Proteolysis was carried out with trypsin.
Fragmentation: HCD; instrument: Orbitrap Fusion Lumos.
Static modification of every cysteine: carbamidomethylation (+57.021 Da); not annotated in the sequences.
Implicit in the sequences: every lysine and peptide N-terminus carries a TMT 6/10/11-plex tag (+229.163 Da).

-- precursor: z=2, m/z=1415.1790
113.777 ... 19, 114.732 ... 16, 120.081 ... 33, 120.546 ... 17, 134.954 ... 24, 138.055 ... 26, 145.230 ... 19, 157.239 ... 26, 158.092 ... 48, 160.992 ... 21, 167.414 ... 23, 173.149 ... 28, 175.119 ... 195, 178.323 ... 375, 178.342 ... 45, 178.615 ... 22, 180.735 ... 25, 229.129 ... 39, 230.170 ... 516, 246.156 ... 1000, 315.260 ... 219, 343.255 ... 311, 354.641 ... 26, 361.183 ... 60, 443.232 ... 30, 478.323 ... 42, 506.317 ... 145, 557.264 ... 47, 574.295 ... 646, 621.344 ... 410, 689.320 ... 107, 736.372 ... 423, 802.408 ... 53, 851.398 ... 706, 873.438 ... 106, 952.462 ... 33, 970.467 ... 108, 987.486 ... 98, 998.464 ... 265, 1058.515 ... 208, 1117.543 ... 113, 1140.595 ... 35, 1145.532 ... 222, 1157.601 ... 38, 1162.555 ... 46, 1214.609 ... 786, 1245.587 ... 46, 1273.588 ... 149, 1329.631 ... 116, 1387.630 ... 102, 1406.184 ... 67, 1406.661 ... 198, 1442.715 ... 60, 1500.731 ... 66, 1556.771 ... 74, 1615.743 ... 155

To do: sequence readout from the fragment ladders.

Precursor: m/z 1415.1790; charge: 2+; neutral mass: 2828.343 Da.

y series, read from the C-terminus, beginning at water plus a proton (19.018):
y1 175.119: +156.101 = R
y2 246.156: +71.037 = A
y3 361.183: +115.027 = D
y5 574.295: +213.112 = a gap consistent with G + R, or N + V
y6 689.320: +115.025 = D
y7 802.408: +113.088 = L/I
y8 873.438: +71.030 = A
y9 987.486: +114.048 = N
y10 1058.515: +71.029 = A
y11 1157.601: +99.086 = V
y12 1214.609: +57.008 = G
y13 1329.631: +115.022 = D
y14 1442.715: +113.084 = L/I
y15 1556.771: +114.056 = N
MH+ exceeds the last y ion by 1272.58, corresponding to a gap, left open

The b ladder begins at 1.007 (a proton) and is read from the N-terminus:
b1 343.255: +342.248 = L/I with the terminal +229.16
b2 506.317: +163.062 = Y
b3 621.344: +115.027 = D
b4 736.372: +115.028 = D
b5 851.398: +115.026 = D
b6 998.464: +147.066 = F
b7 1145.532: +147.068 = F
b8 1273.588: +128.056 = Q
b9 1387.630: +114.042 = N
b10 1500.731: +113.101 = L/I
b11 1615.743: +115.012 = D

Result: LYDDDFFQNLDGVANALD[213.112 Da]DAR, incomplete where a mass is shown. Read L as L or I.

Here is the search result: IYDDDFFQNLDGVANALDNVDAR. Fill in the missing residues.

213.112: NV, 213.111 by calculation
Calculated mass 2828.346 Da; observed 2828.343 Da.

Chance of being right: 0.99
What each peak is:
- 246.16: y2
- 1214.61: y12
- 851.40: b5
- 574.30: y5
- 230.17: cleaved tag
- 736.37: b4
- 621.34: b3
- 343.26: b1
- 998.46: b6
- 1145.53: b7
- 315.26: a1
- 1058.52: y10
- 1406.66: precursor-NH3++
- 175.12: y1
- 1615.74: b11
- 1273.59: b8
- 506.32: b2
- 1329.63: y13
- 1117.54: a7
- 970.47: y9-NH3
- 689.32: y6
- 873.44: y8
- 1387.63: b9
- 987.49: y9
- 1556.77: y15
- 1406.18: precursor-H2O++
- 1500.73: b10
- 1442.72: y14
- 361.18: y3
- 802.41: y7
- 158.09: y1-NH3
- 557.26: y5-NH3
- 478.32: a2
- 229.13: y2-NH3
- 1157.60: y11
- 120.08: F immonium